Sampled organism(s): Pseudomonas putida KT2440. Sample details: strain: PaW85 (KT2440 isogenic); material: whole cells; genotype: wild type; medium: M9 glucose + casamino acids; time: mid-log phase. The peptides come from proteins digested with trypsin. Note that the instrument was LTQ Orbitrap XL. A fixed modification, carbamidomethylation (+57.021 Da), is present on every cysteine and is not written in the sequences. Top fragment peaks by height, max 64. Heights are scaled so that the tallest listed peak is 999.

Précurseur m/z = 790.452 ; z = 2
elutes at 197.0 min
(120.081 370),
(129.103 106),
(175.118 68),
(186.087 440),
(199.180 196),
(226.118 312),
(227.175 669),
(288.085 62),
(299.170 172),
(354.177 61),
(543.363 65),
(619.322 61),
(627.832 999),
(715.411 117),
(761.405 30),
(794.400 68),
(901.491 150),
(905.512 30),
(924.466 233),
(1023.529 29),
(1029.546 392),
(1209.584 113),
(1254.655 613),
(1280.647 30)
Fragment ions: 175.118 y1+, 543.363 y5+, 715.411 y7+, 901.491 y8+, 1029.546 y10+, 1254.655 y12+, 627.832 y12++, 227.175 b2+, 619.322 y12-NH3++, 199.180 a2+, 186.087 internal-QG, 226.118 internal-PQ, 354.177 internal-PQGA
Sequence: LLVPQGAWGDALIAR
Estimated probability: 0.50
Next best: LLVPQGAWGDALLAR, probability 0.50
I/L variants: identical fragment masses.